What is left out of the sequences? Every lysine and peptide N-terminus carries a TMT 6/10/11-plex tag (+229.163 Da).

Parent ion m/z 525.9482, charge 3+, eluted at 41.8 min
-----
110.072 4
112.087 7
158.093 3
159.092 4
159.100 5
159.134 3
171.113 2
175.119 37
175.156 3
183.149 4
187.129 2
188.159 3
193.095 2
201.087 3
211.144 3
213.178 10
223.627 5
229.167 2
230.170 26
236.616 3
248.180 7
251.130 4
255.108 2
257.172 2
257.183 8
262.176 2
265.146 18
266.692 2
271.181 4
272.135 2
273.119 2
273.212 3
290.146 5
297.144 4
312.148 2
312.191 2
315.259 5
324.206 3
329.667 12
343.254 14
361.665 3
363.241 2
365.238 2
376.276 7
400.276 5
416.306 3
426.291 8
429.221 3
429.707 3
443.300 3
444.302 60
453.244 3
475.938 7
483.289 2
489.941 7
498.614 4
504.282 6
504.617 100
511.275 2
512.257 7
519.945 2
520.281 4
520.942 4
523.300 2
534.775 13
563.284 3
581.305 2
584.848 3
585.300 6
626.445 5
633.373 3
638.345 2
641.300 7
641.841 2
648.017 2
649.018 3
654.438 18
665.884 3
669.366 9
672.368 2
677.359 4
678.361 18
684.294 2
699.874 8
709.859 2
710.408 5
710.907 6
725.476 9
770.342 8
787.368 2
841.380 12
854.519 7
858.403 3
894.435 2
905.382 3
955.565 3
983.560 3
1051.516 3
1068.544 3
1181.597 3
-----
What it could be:
#1 LTPLAEEM(ox)RDR: 0.99
PTMs: oxidation on M8
Molecular formula: C63[13C]4H115N18[15N]O22S
Precursor error: -3.9 ppm
Matched intensity: 56%
Backbone bonds with an ion: 9 of 10
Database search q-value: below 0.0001
Protein: Apolipoprotein A-I (APOA1, A0A9L0RR06)
Residues: 149-159
Species: Equus caballus
Measured neutral mass: 1574.823 Da
Residues whose order the peaks leave open: P3-L4
Annotation: 504.617 (precursor-CH4SO+++), 444.302 (b_2), 175.119 (y_1), 230.170 (intact tag), 265.146 (y_4-CH4SO++), 654.438 (b_4), 343.254 (b_1), 329.667 (y_5-CH4SO++), 725.476 (b_5), 426.291 (b_2-H2O), 112.087 (immonium R-NH3), 854.519 (b_6), 626.445 (a_4), 315.259 (a_1), 290.146 (y_2), 223.627 (y_3++), 297.144 (y_4++), 520.281 (precursor-H2O+++ isotope), 416.306 (a_2), 955.565 (a_7), 983.560 (b_7), 158.093 (y_1-NH3), 1068.544 (y_9-CH4SO), 361.665 (y_5++), 429.221 (y_3-NH3), 858.403 (y_7-CH4SO), 905.382 (y_7-NH3), 787.368 (y_6-CH4SO), 519.945 (precursor-H2O+++), 273.119 (y_2-NH3), 312.191 (int TPL), 272.135 (y_2-H2O)

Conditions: Species: Equus caballus. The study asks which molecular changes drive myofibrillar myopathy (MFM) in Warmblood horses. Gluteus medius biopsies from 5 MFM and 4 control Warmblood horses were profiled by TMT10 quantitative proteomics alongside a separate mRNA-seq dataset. Conditions of this sample: strain: Warmblood; material: gluteus medius muscle; mixed groups: myofibrillar myopathy and control horses in one TMT10 set; extract: RIPA buffer protein extract, tryptic peptides. The protease used was trypsin. Analysis was carried out on Q Exactive HF.